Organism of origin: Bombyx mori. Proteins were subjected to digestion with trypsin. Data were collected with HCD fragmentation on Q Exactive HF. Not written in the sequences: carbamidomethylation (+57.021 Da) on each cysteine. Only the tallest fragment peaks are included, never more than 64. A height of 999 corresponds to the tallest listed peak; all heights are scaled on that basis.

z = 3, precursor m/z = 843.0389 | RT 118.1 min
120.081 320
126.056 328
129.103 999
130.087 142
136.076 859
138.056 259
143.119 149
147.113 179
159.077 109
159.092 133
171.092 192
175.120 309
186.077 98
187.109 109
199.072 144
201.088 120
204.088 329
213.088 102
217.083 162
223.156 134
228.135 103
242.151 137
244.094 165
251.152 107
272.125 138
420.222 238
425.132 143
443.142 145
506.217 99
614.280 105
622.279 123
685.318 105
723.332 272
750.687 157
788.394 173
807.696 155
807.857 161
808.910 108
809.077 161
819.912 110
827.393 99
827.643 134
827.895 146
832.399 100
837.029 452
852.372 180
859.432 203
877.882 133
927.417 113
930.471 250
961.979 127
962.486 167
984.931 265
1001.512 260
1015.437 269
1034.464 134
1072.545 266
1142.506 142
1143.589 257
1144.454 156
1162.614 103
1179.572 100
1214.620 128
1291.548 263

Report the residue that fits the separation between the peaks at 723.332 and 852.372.
The gap equals 129.040 and corresponds to glutamate (E), which has a residue mass of 129.043.

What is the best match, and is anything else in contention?
QDSEVDVDGYKFEYETSDGTSR - 99%

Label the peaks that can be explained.
* 120.081 = F immonium
* 136.076 = Y immonium
* 175.120 = y1
* 244.094 = b2
* 272.125 = internal VDG
* 420.222 = y4
* 443.142 = b4-NH3
* 622.279 = y6
* 723.332 = y7
* 837.029 = parent-H2O 3+
* 852.372 = y8
* 877.882 = y15 2+
* 927.417 = y16 2+
* 984.931 = y17 2+
* 1015.437 = y9
* 1034.464 = y18 2+
* 1142.506 = y20 2+
* 1291.548 = y11

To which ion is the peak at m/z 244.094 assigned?
Peak m/z 244.094 -> b2: the first 2 residues (QD), charge 1+.

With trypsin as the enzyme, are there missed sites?
1 left uncut: after K11.